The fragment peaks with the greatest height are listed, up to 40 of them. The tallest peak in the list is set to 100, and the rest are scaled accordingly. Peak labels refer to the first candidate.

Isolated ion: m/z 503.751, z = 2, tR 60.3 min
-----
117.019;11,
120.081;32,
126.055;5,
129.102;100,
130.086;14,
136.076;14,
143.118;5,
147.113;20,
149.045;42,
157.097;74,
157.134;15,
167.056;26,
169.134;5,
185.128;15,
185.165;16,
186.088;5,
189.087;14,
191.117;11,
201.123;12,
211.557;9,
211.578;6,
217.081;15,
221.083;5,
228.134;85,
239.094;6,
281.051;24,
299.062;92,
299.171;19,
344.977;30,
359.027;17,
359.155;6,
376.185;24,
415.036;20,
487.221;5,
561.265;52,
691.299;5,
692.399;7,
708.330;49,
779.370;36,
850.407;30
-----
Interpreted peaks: 147.11 -> y1, 376.19 -> y3, 561.27 -> y5, 708.33 -> y6, 779.37 -> y7, 850.41 -> y8, 157.10 -> b1, 228.13 -> b2, 299.17 -> b3, 130.09 -> y1-NH3, 359.16 -> y3-NH3, 487.22 -> y4-NH3, 691.30 -> y6-NH3, 129.10 -> a1, 186.09 -> int. GQ, 120.08 -> immonium F
Proposed peptides:
1. [Carbamyl]-LAAFGQNDK (0.90)
Explained intensity: 57%
Source protein: Bifunctional carbon monoxide dehydrogenase/acetyl-CoA synthase, subunit delta (CD630_07250, Q189S1)
Residues: 231-239

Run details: The sample originates from Clostridioides difficile 630. Sample details: strain: 630; material: spores; extract: total spore proteins, urea 8 M. Proteolysis was carried out with trypsin. Acquisition details: instrument Q Exactive HF, fragmentation HCD.